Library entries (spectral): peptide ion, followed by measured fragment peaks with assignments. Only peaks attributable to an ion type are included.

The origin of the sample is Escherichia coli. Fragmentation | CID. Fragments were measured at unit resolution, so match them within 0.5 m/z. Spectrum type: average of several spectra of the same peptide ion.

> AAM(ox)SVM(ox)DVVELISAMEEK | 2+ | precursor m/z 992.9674
536.20/0.13 "y4+";607.20/0.11 "y5+";624.10/0.06 "y11++";
677.20/0.06 "y6-NH3+";694.20/1.00 "y6+";695.10/0.36 "y6+ isotope";
710.10/0.10 "a7+";790.10/0.03 "y7-NH3+";807.10/0.25 "y7+";
920.40/0.27 "y8+";921.60/0.19 "y8+ isotope";936.10/0.20 "b9+";
1047.20/0.10 "b10-H2O+";1049.30/0.51 "y9+";1050.30/0.22 "y9+ isotope";
1065.30/0.18 "b10+";1066.40/0.08 "b10+ isotope";1148.30/0.48 "y10+";
1149.30/0.29 "y10+ isotope";1178.10/0.17 "b11+";1247.60/0.12 "y11+";
1248.40/0.05 "y11+ isotope";1273.30/0.13 "b12-H2O+";1274.20/0.10 "b12-H2O+ isotope";
1291.20/0.45 "b12+";1292.30/0.36 "b12+ isotope";1362.50/0.15 "y12+";
1363.30/0.10 "y12+ isotope";1449.30/0.11 "b14+";1509.40/0.40 "y13+";
1510.40/0.22 "y13+ isotope"
Estimated probability: 0.99

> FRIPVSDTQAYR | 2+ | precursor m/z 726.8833
287.20/0.18 "b2-NH3+";304.30/0.09 "b2+";417.40/0.02 "b3+";
613.30/0.04 "b5+";638.30/1.00 "y5+";639.40/0.30 "y5+ isotope";
672.40/0.03 "a6+";700.50/0.04 "b6+";753.40/0.05 "y6+";
797.40/0.05 "b7-H2O+";815.40/0.94 "b7+";816.50/0.32 "b7+ isotope";
840.40/0.15 "y7+";841.40/0.05 "y7+ isotope";939.40/0.05 "y8+";
1018.40/0.03 "y9-H2O+";1036.50/0.49 "y9+";1037.50/0.26 "y9+ isotope";
1087.60/0.02 "a10+";1115.60/0.09 "b10+";1116.60/0.05 "b10+ isotope";
1149.50/0.24 "y10+";1150.50/0.11 "y10+ isotope";1250.60/0.05 "a11+";
1278.60/0.05 "b11+";1279.60/0.05 "b11+ isotope"
Estimated probability: 0.99

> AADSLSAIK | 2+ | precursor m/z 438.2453
143.10/0.10 "b2+";147.20/0.05 "y1+";258.10/0.07 "b3+";
260.20/0.03 "y2+";331.30/0.04 "y3+";345.10/0.06 "b4+";
367.30/0.03 "y7++";418.20/0.18 "y4+";419.20/0.04 "y4+ isotope";
429.30/0.57 "precursor-H2O++";458.20/0.06 "b5+";459.10/0.01 "b5+ isotope";
531.30/0.10 "y5+";532.30/0.03 "y5+ isotope";545.20/0.03 "b6+";
618.30/0.18 "y6+";619.40/0.05 "y6+ isotope";715.40/0.06 "y7-H2O+";
729.20/0.15 "b8+";730.20/0.05 "b8+ isotope";733.30/1.00 "y7+";
734.30/0.30 "y7+ isotope";804.50/0.03 "y8+"
Estimated probability: 0.99